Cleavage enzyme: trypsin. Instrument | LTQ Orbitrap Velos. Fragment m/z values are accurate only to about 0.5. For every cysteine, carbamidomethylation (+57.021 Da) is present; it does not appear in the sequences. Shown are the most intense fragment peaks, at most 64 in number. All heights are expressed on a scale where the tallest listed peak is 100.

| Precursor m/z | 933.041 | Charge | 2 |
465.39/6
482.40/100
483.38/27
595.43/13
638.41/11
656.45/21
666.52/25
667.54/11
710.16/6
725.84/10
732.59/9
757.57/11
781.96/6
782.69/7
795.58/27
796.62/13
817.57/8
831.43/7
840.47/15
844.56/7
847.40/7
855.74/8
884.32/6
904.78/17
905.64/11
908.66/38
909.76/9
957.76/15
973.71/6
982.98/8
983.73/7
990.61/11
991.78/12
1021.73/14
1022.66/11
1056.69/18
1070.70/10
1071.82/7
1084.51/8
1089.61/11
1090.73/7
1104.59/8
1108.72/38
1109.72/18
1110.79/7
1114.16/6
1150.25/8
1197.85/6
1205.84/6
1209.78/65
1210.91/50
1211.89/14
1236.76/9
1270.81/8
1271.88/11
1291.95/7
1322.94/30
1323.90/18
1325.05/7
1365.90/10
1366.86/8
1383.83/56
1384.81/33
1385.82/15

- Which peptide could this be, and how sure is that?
  ADLDKLTSILEAIPPIR, probability 0.99

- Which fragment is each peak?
  y4-NH3 (465.39) | y4 (482.40) | y4 13C (483.38) | y5 (595.43) | b6-H2O (638.41) | b6 (656.45) | y6 (666.52) | y6 13C (667.54) | b7 (757.57) | y7 (795.58) | y7 13C (796.62) | b8 (844.56) | y8 (908.66) | y8 13C (909.76) | y9 (1021.73) | y9 13C (1022.66) | b10 (1070.70) | b10 13C (1071.82) | y10 (1108.72) | y10 13C (1109.72) | y11 (1209.78) | y11 13C (1210.91) | b12 (1270.81) | y12 (1322.94) | y12 13C (1323.90) | b13-H2O (1365.90) | b13 (1383.83) | b13 13C (1384.81)

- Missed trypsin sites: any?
  1, namely after K5.

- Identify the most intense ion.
  Identity of m/z 482.40: y4 - the last 4 residues (PPIR), charge 1+.

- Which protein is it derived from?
  GMP reductase (GMPR2, A0A8V0Y9S7), residues 108 to 124 (not unique: other genes encoding it, 1).

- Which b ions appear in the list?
  b6, b7, b8, b10, b12 and b13.